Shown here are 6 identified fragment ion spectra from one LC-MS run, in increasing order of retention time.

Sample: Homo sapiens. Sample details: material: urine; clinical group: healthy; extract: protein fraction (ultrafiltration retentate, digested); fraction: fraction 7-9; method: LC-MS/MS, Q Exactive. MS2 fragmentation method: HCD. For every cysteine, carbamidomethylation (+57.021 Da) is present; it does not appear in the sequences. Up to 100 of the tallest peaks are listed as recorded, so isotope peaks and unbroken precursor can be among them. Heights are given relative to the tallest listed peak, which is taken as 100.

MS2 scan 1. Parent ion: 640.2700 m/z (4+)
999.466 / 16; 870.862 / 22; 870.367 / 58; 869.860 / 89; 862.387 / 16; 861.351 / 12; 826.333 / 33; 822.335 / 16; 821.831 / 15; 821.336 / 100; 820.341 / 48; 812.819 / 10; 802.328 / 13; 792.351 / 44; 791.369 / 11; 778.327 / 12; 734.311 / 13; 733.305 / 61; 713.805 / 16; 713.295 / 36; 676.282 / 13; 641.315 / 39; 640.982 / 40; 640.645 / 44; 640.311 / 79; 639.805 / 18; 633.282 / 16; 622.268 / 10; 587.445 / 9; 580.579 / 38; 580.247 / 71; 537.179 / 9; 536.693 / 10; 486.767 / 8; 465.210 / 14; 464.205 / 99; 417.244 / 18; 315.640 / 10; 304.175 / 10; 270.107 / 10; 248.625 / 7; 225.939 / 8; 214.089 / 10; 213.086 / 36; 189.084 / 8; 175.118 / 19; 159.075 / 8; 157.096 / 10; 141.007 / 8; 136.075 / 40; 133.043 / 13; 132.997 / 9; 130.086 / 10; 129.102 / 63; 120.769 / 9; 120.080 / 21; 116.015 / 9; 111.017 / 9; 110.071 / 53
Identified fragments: y(1) (175.12), y(3) (417.24), y(6) (791.37), y(8) (999.47), y(10)^2+ (633.28), y(11)^2+ (713.30), y(13)^2+ (821.34), y(14)^2+ (869.86), y(14)^3+ (580.25), b(2) (304.18), b(3) (464.21), b(5) (676.28), b(6) (733.31), b(7) (820.34), y(13)-NH3^2+ (812.82), y(14)-NH3^2+ (861.35), b(7)-H2O (802.33), internal PD (213.09), internal PDG (270.11), Imm-H (110.07), Imm-F (120.08), Imm-C(cam) (133.04), internal PD M+1 (214.09), b(3) M+1 (465.21), y(14)^3+ M+1 (580.58), b(6) M+1 (734.31), y(13)^2+ M+1 (821.83), y(13)^2+ M+2 (822.34), y(14)^2+ M+1 (870.37), y(14)^2+ M+2 (870.86)
Rank 1: RFCPDGSPSECHEHADCVLER - 99%
Chemical formula: C103H156N34O37S3

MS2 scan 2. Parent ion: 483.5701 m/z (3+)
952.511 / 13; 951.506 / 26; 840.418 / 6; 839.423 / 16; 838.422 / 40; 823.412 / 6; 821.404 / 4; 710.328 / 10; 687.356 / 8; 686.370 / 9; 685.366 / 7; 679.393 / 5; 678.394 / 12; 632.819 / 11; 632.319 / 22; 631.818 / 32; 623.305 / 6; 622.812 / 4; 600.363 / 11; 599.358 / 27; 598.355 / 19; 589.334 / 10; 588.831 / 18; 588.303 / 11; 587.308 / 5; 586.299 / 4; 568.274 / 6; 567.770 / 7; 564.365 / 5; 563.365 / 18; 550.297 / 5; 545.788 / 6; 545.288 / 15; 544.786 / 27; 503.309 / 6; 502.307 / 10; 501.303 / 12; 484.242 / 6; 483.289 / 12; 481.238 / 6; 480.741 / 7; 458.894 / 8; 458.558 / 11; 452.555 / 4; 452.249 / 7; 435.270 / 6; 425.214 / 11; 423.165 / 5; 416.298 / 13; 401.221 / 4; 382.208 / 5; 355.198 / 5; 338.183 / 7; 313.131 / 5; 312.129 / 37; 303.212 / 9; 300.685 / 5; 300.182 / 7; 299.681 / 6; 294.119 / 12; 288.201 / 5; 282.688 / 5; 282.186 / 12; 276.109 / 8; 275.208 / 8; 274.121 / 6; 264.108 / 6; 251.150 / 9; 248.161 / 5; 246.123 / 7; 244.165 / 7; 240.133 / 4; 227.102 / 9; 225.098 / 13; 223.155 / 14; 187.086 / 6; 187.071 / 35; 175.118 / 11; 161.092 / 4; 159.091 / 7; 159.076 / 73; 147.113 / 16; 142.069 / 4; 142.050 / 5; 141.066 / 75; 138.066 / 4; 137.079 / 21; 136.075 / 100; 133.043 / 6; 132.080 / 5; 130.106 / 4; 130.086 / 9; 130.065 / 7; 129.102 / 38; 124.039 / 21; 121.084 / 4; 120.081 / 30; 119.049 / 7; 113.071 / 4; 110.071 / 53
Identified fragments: y(1) (147.11), y(2) (303.21), y(3) (416.30), y(4) (563.37), y(4)^2+ (282.19), y(5) (678.39), y(6) (838.42), y(7) (951.51), y(8)^2+ (544.79), y(9)^2+ (588.30), y(10)^2+ (631.82), b(2) (187.07), y(1)-H2O (129.10), y(1)-NH3 (130.09), y(6)-NH3 (821.40), y(10)-H2O^2+ (622.81), y(10)-NH3^2+ (623.31), a(2) (159.08), internal SSH-H2O (294.12), internal SSH (312.13), internal SHI (338.18), internal SSHI (425.21), Imm-H (110.07), Imm-F (120.08), Imm-C(cam) (133.04), Imm-F M+1 (121.08), y(1)-H2O M+1 (130.11), y(4)^2+ M+1 (282.69), internal SSH M+1 (313.13), y(8)^2+ M+1 (545.29), y(8)^2+ M+2 (545.79), y(4) M+1 (564.37), y(10)^2+ M+1 (632.32), y(10)^2+ M+2 (632.82), y(5) M+1 (679.39), y(6) M+1 (839.42), y(7) M+1 (952.51)
Rank 1: GESSHICDFIRK - 99%
Chemical formula: C61H97N19O20S

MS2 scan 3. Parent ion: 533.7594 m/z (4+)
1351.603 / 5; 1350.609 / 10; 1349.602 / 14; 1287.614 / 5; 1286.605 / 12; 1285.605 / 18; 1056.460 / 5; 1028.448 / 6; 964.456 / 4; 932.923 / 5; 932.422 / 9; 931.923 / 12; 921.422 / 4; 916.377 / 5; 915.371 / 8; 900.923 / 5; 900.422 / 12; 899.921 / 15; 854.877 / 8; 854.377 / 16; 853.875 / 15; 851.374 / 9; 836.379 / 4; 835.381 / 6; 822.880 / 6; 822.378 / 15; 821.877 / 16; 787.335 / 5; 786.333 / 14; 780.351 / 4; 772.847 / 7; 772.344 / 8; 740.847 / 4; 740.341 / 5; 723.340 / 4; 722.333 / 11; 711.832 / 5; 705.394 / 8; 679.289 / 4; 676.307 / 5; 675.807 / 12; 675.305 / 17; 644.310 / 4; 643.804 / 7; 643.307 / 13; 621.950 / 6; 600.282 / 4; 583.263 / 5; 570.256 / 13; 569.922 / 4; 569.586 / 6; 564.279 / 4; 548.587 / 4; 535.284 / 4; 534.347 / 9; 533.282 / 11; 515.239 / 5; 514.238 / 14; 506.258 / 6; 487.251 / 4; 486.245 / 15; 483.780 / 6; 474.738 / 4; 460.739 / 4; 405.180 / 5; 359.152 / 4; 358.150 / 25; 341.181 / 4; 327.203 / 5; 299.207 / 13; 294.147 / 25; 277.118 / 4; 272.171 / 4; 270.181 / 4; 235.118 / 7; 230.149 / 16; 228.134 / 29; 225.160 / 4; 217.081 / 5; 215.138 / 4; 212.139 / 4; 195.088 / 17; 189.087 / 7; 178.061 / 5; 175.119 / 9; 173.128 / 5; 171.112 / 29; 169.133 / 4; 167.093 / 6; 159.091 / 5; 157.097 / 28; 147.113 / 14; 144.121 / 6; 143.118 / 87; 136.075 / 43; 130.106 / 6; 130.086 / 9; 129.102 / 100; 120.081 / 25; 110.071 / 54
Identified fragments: y(1) (147.11), y(2) (294.15), y(4) (570.26), y(6) (786.33), y(7) (915.37), y(9)^2+ (583.26), y(11) (1349.60), y(11)^2+ (675.31), y(13)^2+ (772.34), y(14)^2+ (853.88), y(14)^3+ (569.59), y(16)^2+ (931.92), b(2) (157.10), b(3) (270.18), b(4) (327.20), y(1)-NH3 (130.09), y(2)-CH4SO (230.15), y(2)-NH3 (277.12), y(3)-H2O (405.18), y(4)-CH4SO (506.26), y(6)-CH4SO (722.33), y(7)-CH4SO (851.37), y(8)-CH4SO (964.46), y(11)-CH4SO (1285.61), y(11)-CH4SO^2+ (643.31), y(13)-CH4SO^2+ (740.34), y(14)-CH4SO^2+ (821.88), y(16)-CH4SO^2+ (899.92), a(2) (129.10), a(4) (299.21), internal GI-CO (143.12), internal GH-CO (167.09), internal GI (171.11), internal ES-CO (189.09), internal GH (195.09), internal ES (217.08), internal GIG (228.13), internal HP (235.12), internal YGH (358.15), internal PSHLE (564.28), Imm-H (110.07), Imm-F (120.08), Imm-Y (136.08), a(2) M+1 (130.11), internal GI-CO M+1 (144.12), internal YGH M+1 (359.15), y(14)^3+ M+1 (569.92), y(11)-CH4SO^2+ M+1 (643.80), y(11)-CH4SO^2+ M+2 (644.31), y(11)^2+ M+1 (675.81), y(11)^2+ M+2 (676.31), y(6)-CH4SO M+1 (723.34), y(13)-CH4SO^2+ M+1 (740.85), y(13)^2+ M+1 (772.85), y(6) M+1 (787.34), y(14)-CH4SO^2+ M+1 (822.38), y(14)-CH4SO^2+ M+2 (822.88), y(14)^2+ M+1 (854.38), y(14)^2+ M+2 (854.88), y(16)-CH4SO^2+ M+1 (900.42), y(16)-CH4SO^2+ M+2 (900.92), y(7) M+1 (916.38), y(16)^2+ M+1 (932.42), y(16)^2+ M+2 (932.92), y(11)-CH4SO M+1 (1286.61), y(11)-CH4SO M+2 (1287.61), y(11) M+1 (1350.61), y(11) M+2 (1351.60)
Rank 1: VGIGVYGHPSHLESEFEM[Oxidation]K - 99%
Chemical formula: C95H142N24O30S

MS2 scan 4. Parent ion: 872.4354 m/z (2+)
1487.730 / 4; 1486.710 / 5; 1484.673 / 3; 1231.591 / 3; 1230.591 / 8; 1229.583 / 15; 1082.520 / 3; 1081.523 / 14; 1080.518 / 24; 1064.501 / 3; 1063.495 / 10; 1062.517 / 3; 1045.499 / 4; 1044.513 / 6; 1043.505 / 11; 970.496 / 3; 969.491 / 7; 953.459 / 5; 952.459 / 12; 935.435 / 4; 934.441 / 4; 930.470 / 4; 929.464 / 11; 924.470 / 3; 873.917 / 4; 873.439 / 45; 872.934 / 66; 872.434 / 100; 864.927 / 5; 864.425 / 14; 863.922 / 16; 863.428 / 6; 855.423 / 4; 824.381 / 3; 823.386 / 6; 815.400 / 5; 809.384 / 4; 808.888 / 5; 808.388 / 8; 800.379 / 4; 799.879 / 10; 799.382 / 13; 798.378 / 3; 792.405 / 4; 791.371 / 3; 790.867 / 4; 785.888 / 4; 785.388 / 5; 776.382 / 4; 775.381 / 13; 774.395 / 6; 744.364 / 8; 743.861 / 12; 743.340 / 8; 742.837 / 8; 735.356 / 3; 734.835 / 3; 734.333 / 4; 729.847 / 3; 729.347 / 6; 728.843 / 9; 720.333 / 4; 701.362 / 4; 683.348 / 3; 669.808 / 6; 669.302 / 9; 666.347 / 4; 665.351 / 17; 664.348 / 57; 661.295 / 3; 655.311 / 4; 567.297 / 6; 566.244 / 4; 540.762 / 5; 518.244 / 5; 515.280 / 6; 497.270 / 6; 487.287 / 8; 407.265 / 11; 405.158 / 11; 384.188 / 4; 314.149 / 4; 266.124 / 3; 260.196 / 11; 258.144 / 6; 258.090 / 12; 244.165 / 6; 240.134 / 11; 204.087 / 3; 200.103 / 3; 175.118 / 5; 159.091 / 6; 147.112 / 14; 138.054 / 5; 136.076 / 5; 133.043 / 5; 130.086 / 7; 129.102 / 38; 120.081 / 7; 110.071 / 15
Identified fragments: y(1) (147.11), y(2) (260.20), y(3) (407.27), y(4) (567.30), y(5) (664.35), y(6) (792.41), y(7) (929.46), y(8) (1043.51), y(9) (1229.58), y(12) (1486.71), y(12)^2+ (743.86), y(13)^2+ (808.39), b(2) (258.14), b(5) (515.28), b(6) (701.36), b(7) (815.40), b(8) (952.46), b(9) (1080.52), b(9)^2+ (540.76), b(11)^2+ (669.30), b(12) (1484.67), b(12)^2+ (742.84), b(13)^2+ (799.38), y(1)-H2O (129.10), y(1)-NH3 (130.09), y(6)-NH3 (775.38), y(12)-NH3^2+ (735.36), b(2)-H2O (240.13), b(4)-H2O (384.19), b(5)-H2O (497.27), b(6)-H2O (683.35), b(7)-NH3 (798.38), b(8)-H2O (934.44), b(8)-NH3 (935.44), b(9)-H2O (1062.52), b(9)-NH3 (1063.50), b(12)-NH3^2+ (734.33), b(13)-NH3^2+ (790.87), a(5) (487.29), a(8) (924.47), precursor-H2O^2+ (863.43), precursor-NH3^2+ (863.92), precursor^2+ (872.43), internal PC (258.09), internal HQ (266.12), internal PCF (405.16), internal PCFL (518.24), internal WNHQ (566.24), Imm-H (110.07), Imm-F (120.08), Imm-C(cam) (133.04), Imm-W (159.09), y(5) M+1 (665.35), b(11)^2+ M+1 (669.81), b(12)-NH3^2+ M+1 (734.84), b(12)^2+ M+1 (743.34), y(12)^2+ M+1 (744.36), y(6)-NH3 M+1 (776.38), b(13)-NH3^2+ M+1 (791.37), b(13)^2+ M+1 (799.88), b(13)^2+ M+2 (800.38), y(13)^2+ M+1 (808.89), y(13)^2+ M+2 (809.38), precursor-NH3^2+ M+1 (864.43), precursor-NH3^2+ M+2 (864.93), precursor^2+ M+1 (872.93), precursor^2+ M+2 (873.44), y(7) M+1 (930.47), b(8) M+1 (953.46), y(8) M+1 (1044.51), b(9)-NH3 M+1 (1064.50), b(9) M+1 (1081.52), b(9) M+2 (1082.52), y(9) M+1 (1230.59), y(9) M+2 (1231.59)
Rank 1: KEGSIWNHQPCFLK - 99%
Chemical formula: C79H118N22O21S

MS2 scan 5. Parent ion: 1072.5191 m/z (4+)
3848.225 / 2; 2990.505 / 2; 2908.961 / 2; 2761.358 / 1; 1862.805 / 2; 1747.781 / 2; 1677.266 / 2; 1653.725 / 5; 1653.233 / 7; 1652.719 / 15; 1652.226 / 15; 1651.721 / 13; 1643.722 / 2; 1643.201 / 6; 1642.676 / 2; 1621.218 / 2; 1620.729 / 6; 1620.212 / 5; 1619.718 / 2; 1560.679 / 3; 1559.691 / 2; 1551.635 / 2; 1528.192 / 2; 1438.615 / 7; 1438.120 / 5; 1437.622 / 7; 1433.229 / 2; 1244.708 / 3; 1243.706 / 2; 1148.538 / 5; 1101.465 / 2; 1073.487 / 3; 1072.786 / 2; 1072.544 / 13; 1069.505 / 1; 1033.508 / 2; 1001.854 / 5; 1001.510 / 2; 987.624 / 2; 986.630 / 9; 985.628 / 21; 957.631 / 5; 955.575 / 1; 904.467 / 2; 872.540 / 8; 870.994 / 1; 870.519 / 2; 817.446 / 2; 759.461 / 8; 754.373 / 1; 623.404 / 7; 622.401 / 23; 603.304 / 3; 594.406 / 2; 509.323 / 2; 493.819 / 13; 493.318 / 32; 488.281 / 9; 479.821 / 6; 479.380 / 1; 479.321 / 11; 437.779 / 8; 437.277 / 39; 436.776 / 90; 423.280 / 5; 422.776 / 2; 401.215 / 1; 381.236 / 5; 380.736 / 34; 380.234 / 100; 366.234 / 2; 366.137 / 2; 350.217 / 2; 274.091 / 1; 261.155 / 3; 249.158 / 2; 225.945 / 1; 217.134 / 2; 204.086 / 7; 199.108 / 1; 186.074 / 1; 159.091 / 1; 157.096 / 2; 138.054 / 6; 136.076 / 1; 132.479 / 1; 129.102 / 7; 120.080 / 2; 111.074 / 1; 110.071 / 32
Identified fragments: y(2) (261.16), y(4) (488.28), y(5) (603.30), y(7) (817.45), y(8) (904.47), y(9) (1033.51), y(10) (1148.54), y(15) (1747.78), y(16) (1862.81), y(24)^2+ (1437.62), y(26)^2+ (1559.69), y(28)^2+ (1651.72), y(28)^3+ (1101.47), b(5) (509.32), b(6) (622.40), b(7) (759.46), b(7)^2+ (380.23), b(8) (872.54), b(8)^2+ (436.78), b(9) (985.63), b(9)^2+ (493.32), y(1)-H2O (129.10), y(28)-CH4SO^2+ (1619.72), y(28)-NH3^2+ (1643.20), a(6) (594.41), a(9) (957.63), internal GV (157.10), internal VLH (350.22), Imm-H (110.07), Imm-F (120.08), Imm-W (159.09), Imm-H M+1 (111.07), b(7)^2+ M+1 (380.74), b(7)^2+ M+2 (381.24), b(8)^2+ M+1 (437.28), b(8)^2+ M+2 (437.78), b(9)^2+ M+1 (493.82), b(6) M+1 (623.40), b(9) M+1 (986.63), y(24)^2+ M+1 (1438.12), y(24)^2+ M+2 (1438.62), y(28)-CH4SO^2+ M+1 (1620.21), y(28)^2+ M+1 (1652.23), y(28)^2+ M+2 (1652.72), y(28)^2+ M+3 (1653.23)
Rank 1: RGVPVLHLIPSPFPEVWHTM[Oxidation]DDNEENLDESTIDNLNK - 90%
Chemical formula: C188H288N50O63S

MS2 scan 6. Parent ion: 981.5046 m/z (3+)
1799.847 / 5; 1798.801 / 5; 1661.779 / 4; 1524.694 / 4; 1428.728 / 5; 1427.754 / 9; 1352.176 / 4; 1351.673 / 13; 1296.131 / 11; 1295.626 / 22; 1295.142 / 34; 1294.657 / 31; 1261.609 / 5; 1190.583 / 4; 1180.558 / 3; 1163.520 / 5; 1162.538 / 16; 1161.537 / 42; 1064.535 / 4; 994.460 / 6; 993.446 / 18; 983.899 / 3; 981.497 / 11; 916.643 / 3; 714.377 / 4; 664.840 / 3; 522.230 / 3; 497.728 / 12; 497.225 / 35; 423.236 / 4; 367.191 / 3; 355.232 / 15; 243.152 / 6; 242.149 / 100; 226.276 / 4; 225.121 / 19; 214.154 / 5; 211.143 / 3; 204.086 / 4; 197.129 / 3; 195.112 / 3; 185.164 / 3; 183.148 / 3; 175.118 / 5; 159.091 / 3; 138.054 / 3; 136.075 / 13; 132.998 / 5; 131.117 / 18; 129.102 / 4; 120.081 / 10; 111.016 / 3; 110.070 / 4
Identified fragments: y(1) (175.12), y(3) (423.24), y(8) (993.45), y(8)^2+ (497.23), y(10) (1161.54), y(13) (1524.69), y(14) (1661.78), y(15) (1798.80), y(22)^2+ (1294.66), b(2) (242.15), b(3) (355.23), y(20)-H2O^2+ (1180.56), b(2)-NH3 (225.12), a(2) (214.15), precursor^3+ (981.50), internal LP-CO (183.15), internal PP (195.11), internal VP (197.13), internal LP (211.14), Imm-H (110.07), Imm-F (120.08), Imm-Y (136.08), b(2) M+1 (243.15), y(8)^2+ M+1 (497.73), y(10) M+1 (1162.54)
Rank 1: LQLPLGFLYVHHTYVPAPPCTDFTR - 90%
Chemical formula: C139H204N34O35S